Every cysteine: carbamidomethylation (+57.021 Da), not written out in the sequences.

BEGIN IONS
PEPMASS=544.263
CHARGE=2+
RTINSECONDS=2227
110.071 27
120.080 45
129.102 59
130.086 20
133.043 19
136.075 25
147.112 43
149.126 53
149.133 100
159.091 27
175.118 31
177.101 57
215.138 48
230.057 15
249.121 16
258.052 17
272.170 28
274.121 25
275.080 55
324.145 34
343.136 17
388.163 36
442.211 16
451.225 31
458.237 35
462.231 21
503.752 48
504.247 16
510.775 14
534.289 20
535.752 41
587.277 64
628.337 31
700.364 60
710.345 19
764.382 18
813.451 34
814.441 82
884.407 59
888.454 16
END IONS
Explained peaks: y(1) +R at 175.118, y(2) +P at 272.170, y(4) +GE at 458.237, y(5) +E at 587.277, y(6) +L at 700.364, y(7) +L at 813.451, b(2) +CN at 275.080, b(3) +L at 388.163, b(2)-NH3 at 258.052, a(1) at 133.043, precursor-NH3²⁺ at 535.752
Putative IDs:
  CNLLEGEPR (confidence 99%)
Calculated mass: 1086.5128 Da
Backbone bonds with an ion: 6 of 8
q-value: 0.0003
From protein: Epidermal growth factor receptor (EGFR, P00533)
Position in protein: 539-547
Organism: Homo sapiens
Measured neutral mass: 1086.511 Da
Order taken from the database: C1-N2, G6-E7

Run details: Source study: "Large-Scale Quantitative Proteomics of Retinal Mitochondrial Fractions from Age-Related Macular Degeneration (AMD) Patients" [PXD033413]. The origin of the sample is Homo sapiens. Recorded for this sample: material: retinal pigment epithelium, organelle-enriched fraction; clinical group: early AMD (Minnesota Grading System stage 2). Digest: trypsin. Acquisition instrument: Orbitrap Fusion Lumos.